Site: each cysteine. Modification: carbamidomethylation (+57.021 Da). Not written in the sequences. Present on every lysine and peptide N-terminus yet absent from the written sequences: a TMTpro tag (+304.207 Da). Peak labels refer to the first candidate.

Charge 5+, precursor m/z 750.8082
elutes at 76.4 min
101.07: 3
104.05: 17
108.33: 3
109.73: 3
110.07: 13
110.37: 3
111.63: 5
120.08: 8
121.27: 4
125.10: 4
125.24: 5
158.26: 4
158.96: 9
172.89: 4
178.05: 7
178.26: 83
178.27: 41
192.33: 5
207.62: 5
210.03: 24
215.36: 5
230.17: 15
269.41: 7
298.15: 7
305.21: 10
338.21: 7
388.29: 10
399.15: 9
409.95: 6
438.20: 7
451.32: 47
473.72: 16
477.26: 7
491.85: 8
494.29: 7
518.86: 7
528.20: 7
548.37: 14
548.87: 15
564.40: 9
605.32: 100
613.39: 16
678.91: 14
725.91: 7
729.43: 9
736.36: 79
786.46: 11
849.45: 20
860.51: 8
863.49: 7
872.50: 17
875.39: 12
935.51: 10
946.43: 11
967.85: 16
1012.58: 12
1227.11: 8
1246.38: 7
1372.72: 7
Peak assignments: b3 = 605.32 | b4 = 736.36 | y1 = 451.32 | b5 = 849.45 | immonium M = 104.05 | y10^2 = 872.50 | y5^2 = 613.39 | y21^3 = 967.85 | y4^2 = 548.87 | y6^2 = 678.91 | immonium H = 110.07 | y8^2 = 786.46 | whole tag = 305.21 | y20^3 = 935.51 | PGED internal = 399.15 | y7^2 = 729.43 | y3^2 = 491.85 | PGEDE internal = 528.20 | b2 = 477.26 | y10-18^2 = 863.49 | immonium Q = 101.07
Likeliest peptide: DGQMLPGEDEPLHALVTANTMENVKK
Confidence: 0.99
Chemical formula: C144[13C]21H272N36[15N]6O51S2 | Monoisotopic mass: 3748.9950 Da | Matched intensity: 51% | Cleavages seen: 13 of 25 | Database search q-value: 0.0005 | Protein: Splicing factor 1 (Sf1, Q64213) | Taxon: Mus musculus | Observed mass: 3749.005 Da

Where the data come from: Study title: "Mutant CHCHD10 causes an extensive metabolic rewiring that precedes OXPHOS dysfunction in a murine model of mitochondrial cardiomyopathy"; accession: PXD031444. The origin of the sample is Mus musculus. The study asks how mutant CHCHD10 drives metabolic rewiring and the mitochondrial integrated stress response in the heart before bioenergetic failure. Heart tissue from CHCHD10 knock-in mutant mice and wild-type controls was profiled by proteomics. Conditions of this sample: material: heart. Cleaved with trypsin. Run on Orbitrap Fusion Lumos, fragmented with HCD.